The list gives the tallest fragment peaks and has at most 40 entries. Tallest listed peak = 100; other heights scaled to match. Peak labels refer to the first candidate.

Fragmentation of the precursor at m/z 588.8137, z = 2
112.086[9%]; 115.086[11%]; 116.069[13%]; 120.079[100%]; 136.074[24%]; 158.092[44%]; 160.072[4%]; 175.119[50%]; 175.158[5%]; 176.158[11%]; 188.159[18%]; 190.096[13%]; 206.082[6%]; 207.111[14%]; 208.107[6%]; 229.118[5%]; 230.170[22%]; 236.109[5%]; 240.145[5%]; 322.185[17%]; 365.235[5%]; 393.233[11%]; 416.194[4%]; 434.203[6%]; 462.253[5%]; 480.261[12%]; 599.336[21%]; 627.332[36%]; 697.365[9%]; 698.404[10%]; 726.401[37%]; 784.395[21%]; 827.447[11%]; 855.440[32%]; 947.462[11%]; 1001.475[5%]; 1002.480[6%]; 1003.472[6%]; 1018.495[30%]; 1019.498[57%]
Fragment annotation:
m/z 175.119: y1+
m/z 322.185: y2+
m/z 697.365: y5+
m/z 784.395: y6+
m/z 393.233: b1+
m/z 480.261: b2+
m/z 627.332: b3+
m/z 726.401: b4+
m/z 855.440: b5+
m/z 158.092: y1-NH3+
m/z 434.203: y3-NH3+
m/z 462.253: b2-H2O+
m/z 365.235: a1+
m/z 599.336: a3+
m/z 698.404: a4+
m/z 827.447: a5+
m/z 229.118: int(VE)
m/z 112.086: R-NH3 immonium
m/z 120.079: F immonium
m/z 136.074: Y immonium
m/z 230.170: whole tag
First choice: (+229.16)-YSFVEFR
Estimated probability: 99%
Alternatives: none close
Mods: a TMT 6/10/11-plex tag on the N-terminus; Formula: C54[13C]4H82N11[15N]O14; Precursor error: -4.2 ppm; Explained intensity: 68%; Bond coverage: 6 of 6; Source protein: Spindle assembly abnormal 6-like protein (HaLaN_18829, A0A699ZPD9); Residues: 81-87; Order not shown by the fragments: none

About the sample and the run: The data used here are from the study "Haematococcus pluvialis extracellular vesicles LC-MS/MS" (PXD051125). EVs isolated from culture medium; proteins extracted with an exosome protein kit, reduced with DTT, alkylated with iodoacetamide, trypsin digested, C18 desalted, TMT labelled, HPLC fractionated, LC-MS/MS, MaxQuant. Protease: trypsin.